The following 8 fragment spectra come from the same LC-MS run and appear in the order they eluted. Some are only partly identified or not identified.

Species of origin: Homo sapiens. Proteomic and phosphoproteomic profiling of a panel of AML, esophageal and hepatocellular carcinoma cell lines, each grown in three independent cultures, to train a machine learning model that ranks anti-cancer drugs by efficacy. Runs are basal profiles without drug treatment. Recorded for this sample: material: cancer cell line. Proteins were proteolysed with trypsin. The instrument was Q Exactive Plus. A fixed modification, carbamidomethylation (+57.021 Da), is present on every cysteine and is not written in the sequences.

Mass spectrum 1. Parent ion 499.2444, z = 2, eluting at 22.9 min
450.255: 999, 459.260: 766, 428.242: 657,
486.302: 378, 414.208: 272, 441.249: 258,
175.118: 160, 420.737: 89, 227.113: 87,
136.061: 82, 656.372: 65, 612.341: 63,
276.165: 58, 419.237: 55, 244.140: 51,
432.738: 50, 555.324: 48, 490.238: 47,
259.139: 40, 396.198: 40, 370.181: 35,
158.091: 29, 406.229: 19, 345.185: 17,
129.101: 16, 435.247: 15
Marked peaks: y1+ at 175.118, y2+ at 276.165, y4+ at 486.302, b2+ at 244.140, b3+ at 345.185, y1-NH3+ at 158.091, y2-NH3+ at 259.139, y5-H3PO4+ at 555.324, y6-H3PO4+ at 656.372, b2-NH3+ at 227.113, b4-H3PO4+ at 414.208, precursor-H3PO4++ at 450.255, precursor-H2O++ at 490.238
Rank 1: SRTS(ph)PITR
Match confidence: 0.99
Lower-ranked matches: none
Calculated monoisotopic mass: 996.4754 Da
Protein: Serine/arginine repetitive matrix protein 2 (SRRM2, Q9UQ35)
Species: Homo sapiens
Precursor neutral mass: 996.474 Da

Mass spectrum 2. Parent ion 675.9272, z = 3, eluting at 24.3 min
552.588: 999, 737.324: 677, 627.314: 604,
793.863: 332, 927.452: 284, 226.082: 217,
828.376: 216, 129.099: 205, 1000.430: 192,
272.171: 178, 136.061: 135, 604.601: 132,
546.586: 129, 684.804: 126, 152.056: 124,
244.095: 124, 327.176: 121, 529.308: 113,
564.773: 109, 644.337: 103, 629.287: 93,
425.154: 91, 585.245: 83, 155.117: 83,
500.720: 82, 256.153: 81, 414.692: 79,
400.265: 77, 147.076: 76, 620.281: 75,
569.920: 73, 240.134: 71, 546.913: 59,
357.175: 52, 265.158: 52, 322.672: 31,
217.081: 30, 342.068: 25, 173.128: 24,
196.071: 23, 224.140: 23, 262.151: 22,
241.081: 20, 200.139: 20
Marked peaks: y2+ at 272.171, y3+ at 400.265, y4+ at 529.308, y4++ at 265.158, y5+ at 644.337, y5++ at 322.672, b3+ at 342.068, y4-H2O++ at 256.153, y5-NH3+ at 627.314, y7-H3PO4+ at 828.376, y7-H3PO4++ at 414.692, y9-H3PO4+ at 1000.430, y9-H3PO4++ at 500.720, y10-H3PO4++ at 564.773, y11-H3PO4++ at 629.287, y13-H3PO4++ at 737.324, y14-H3PO4++ at 793.863, b3-H3PO4+ at 244.095, b4-H3PO4+ at 357.175, internal SE at 217.081
Rank 1: S(ph)SSISEEKGDS(ph)DDEKPR
Match confidence: 0.40
Lower-ranked matches: SS(ph)SISEEKGDS(ph)DDEKPR [0.30]; SSS(ph)ISEEKGDS(ph)DDEKPR [0.30]
Protein: Apoptotic chromatin condensation inducer in the nucleus (ACIN1, Q9UKV3)
Species: Homo sapiens
Precursor neutral mass: 2024.760 Da

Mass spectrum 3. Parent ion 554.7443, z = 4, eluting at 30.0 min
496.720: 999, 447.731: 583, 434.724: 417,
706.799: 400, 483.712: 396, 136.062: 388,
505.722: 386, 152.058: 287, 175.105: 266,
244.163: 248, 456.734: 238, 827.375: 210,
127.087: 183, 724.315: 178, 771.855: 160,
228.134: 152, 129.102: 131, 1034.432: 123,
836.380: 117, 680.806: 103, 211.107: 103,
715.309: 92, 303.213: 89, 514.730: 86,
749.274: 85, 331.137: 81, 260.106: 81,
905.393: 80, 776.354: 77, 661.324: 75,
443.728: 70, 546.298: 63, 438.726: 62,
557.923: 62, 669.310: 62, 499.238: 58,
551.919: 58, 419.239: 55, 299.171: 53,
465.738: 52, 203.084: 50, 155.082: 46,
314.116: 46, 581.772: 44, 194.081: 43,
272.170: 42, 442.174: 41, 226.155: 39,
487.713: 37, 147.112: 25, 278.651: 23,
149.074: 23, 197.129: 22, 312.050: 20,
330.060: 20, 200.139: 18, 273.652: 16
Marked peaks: y2+ at 303.213, y4+ at 546.298, y4++ at 273.652, y5+ at 661.324, y6+ at 776.354, y7+ at 905.393, y8+ at 1034.432, y9++ at 581.772, b2+ at 228.134, b3+ at 299.171, y11-H3PO4++ at 680.806, y12-H3PO4++ at 724.315, b2-NH3+ at 211.107, a2+ at 200.139
Rank 1: VQAMQISS(ph)EKEEDDNEKR
Match confidence: 0.65
Lower-ranked matches: VQAMQIS(ph)SEKEEDDNEKR [0.20]
Protein: Protein CDV3 homolog (CDV3, Q9UKY7)
Species: Homo sapiens
Precursor neutral mass: 2214.948 Da

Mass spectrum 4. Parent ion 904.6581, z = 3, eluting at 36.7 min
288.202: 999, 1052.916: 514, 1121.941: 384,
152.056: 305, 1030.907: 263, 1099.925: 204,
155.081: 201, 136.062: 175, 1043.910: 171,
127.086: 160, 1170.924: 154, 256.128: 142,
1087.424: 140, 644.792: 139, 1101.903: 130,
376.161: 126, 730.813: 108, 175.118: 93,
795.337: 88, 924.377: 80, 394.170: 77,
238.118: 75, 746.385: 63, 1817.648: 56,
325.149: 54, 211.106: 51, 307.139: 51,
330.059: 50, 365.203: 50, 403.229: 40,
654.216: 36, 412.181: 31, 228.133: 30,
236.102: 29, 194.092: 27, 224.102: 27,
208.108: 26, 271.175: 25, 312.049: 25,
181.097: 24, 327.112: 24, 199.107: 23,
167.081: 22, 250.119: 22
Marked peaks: y1+ at 175.118, y2+ at 288.202, y3+ at 403.229, y18++ at 1101.903, b2+ at 155.081, b3+ at 256.128, y2-NH3+ at 271.175, y6-H3PO4++ at 365.203, y11-H3PO4++ at 644.792, y13-H3PO4++ at 730.813, y14-H3PO4++ at 795.337, y18-H3PO4++ at 1052.916, b3-H2O+ at 238.118, b4-H2O+ at 325.149, b5-H3PO4+ at 412.181, a2+ at 127.086, a3+ at 228.133, internal PT-H2O at 181.097, internal PT at 199.107
Rank 1: GPTSS(ph)PCEEEGDEGEEDRT(ph)SDLR
Match confidence: 0.45
Lower-ranked matches: GPTSS(ph)PCEEEGDEGEEDRTS(ph)DLR [0.35]; GPTS(ph)SPCEEEGDEGEEDRT(ph)SDLR [0.05]
Protein: Zinc finger CCCH domain-containing protein 18 (ZC3H18, Q86VM9)
Species: Homo sapiens
Precursor neutral mass: 2710.952 Da

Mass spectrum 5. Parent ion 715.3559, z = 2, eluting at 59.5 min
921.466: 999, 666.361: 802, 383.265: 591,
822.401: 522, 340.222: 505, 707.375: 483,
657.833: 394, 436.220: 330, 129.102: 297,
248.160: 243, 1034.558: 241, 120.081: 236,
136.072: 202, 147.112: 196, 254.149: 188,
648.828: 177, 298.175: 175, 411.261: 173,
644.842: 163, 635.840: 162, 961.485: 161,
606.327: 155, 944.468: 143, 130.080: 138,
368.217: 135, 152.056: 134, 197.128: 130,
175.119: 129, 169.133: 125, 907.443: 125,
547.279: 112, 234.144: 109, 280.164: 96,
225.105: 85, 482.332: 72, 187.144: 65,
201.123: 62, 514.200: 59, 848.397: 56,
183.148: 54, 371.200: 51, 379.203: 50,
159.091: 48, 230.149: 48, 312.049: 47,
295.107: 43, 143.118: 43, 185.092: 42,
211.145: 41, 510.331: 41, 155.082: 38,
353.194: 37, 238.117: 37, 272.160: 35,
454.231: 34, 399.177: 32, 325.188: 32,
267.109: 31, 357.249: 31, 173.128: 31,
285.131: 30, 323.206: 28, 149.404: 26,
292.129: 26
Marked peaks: y1+ at 147.112, y2+ at 248.160, y3+ at 379.203, y4+ at 436.220, y6+ at 606.327, y7+ at 707.375, y8+ at 822.401, y9+ at 921.466, y10+ at 1034.558, b2+ at 295.107, y1-H2O+ at 129.102, y2-H2O+ at 230.149, b2-H3PO4+ at 197.128, b3-H3PO4+ at 298.175, b4-H3PO4+ at 411.261, b5-H3PO4+ at 510.331, a2+ at 267.109, precursor-H3PO4++ at 666.361, internal TGI-H2O at 254.149, internal TGI at 272.160
Rank 1: T(ph)LTIVDTGIGMTK
Match confidence: 0.50
Lower-ranked matches: T(ph)LTLVDTGIGMTK [0.50]
Precursor neutral mass: 1428.697 Da

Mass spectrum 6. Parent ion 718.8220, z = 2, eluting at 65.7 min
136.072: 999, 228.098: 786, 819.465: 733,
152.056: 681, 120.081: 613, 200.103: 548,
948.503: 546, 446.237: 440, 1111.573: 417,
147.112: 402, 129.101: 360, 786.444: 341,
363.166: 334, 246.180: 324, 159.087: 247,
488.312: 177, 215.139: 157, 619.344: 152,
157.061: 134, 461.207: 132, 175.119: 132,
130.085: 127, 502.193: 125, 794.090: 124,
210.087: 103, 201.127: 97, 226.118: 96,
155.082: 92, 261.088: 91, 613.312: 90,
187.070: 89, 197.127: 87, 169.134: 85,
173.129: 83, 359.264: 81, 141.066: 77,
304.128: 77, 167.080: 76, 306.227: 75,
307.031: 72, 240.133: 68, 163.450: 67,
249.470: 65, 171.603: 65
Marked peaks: y1+ at 147.112, y2+ at 246.180, y3+ at 359.264, y4+ at 488.312, y5+ at 619.344, y7+ at 819.465, y8+ at 948.503, y9+ at 1111.573, y1-H2O+ at 129.101, y1-NH3+ at 130.085, b2-H3PO4+ at 157.061, b3-H3PO4+ at 228.098, internal ESLM at 461.207
Rank 1: SS(ph)AYESLMEIVK
Match confidence: 0.55
Lower-ranked matches: S(ph)SAYESLMEIVK [0.45]
Protein: Importin subunit beta-1 (KPNB1, Q14974)
Species: Homo sapiens
Precursor neutral mass: 1435.629 Da

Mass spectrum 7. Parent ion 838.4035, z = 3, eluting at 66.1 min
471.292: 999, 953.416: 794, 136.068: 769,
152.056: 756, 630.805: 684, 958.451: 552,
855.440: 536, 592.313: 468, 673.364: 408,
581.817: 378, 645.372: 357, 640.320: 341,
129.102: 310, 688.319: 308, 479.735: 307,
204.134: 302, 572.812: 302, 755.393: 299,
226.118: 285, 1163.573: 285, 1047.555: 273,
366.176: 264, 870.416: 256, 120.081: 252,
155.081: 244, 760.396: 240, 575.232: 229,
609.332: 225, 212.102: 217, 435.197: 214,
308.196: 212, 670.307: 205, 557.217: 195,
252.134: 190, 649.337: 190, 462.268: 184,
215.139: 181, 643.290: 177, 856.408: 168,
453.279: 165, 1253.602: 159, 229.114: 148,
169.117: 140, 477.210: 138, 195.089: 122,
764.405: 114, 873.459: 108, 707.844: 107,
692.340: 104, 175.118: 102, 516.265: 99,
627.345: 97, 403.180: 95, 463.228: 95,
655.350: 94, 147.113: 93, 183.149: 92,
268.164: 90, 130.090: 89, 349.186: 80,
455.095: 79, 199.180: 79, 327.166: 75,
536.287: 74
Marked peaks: y1+ at 147.113, y2+ at 204.134, y5+ at 471.292, y9+ at 953.416, y9++ at 477.210, y12++ at 630.805, y14++ at 707.844, b6+ at 575.232, b7+ at 688.319, b14+ at 1253.602, y1-H2O+ at 129.102, y7-H3PO4+ at 627.345, y9-H3PO4+ at 855.440, y12-H3PO4++ at 581.817, y17-H3PO4++ at 764.405, b6-H2O+ at 557.217, b7-H2O+ at 670.307, b9-H2O+ at 870.416, internal PGG at 212.102, internal PGP at 252.134, internal PGL at 268.164, internal PPL at 308.196, internal PGPP at 349.186, internal PGGPG at 366.176, internal SSDL at 403.180, internal PGPPL at 462.268, internal PGGPGP at 463.228, internal PPLPM at 536.287
Rank 1: LGDSSDLLSPGGPGPPLPMSS(ph)PGLGK
Match confidence: 0.75
Lower-ranked matches: LGDSSDLLSPGGPGPPLPMS(ph)SPGLGK [0.15]
Protein: RAS guanyl-releasing protein 4 (RASGRP4, Q8TDF6)
Species: Homo sapiens
Precursor neutral mass: 2512.189 Da

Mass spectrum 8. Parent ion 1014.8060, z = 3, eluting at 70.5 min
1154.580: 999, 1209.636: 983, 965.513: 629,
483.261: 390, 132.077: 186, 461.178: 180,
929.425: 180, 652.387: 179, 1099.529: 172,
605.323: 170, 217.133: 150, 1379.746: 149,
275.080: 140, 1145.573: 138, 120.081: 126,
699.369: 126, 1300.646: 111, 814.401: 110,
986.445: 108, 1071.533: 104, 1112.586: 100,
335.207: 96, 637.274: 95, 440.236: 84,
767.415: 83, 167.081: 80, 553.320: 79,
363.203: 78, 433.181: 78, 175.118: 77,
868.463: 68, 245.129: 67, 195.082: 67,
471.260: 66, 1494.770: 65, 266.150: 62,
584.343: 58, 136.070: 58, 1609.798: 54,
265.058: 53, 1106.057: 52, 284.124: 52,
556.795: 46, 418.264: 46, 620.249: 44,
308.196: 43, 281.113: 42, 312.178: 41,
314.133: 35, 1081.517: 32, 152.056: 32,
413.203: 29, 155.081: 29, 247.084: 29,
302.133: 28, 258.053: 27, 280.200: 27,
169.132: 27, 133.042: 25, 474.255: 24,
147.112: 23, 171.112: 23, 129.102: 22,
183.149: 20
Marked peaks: y1+ at 147.112, y8+ at 965.513, y8++ at 483.261, y9+ at 1112.586, y9++ at 556.795, y10+ at 1209.636, y10++ at 605.323, y1-H2O+ at 129.102, y8-H2O++ at 474.255, imm(F) at 120.081
Rank 1: MEGYPWWPCLVYNHPFDGTFIREK
Match confidence: 0.60
Lower-ranked matches: none
Precursor neutral mass: 3041.396 Da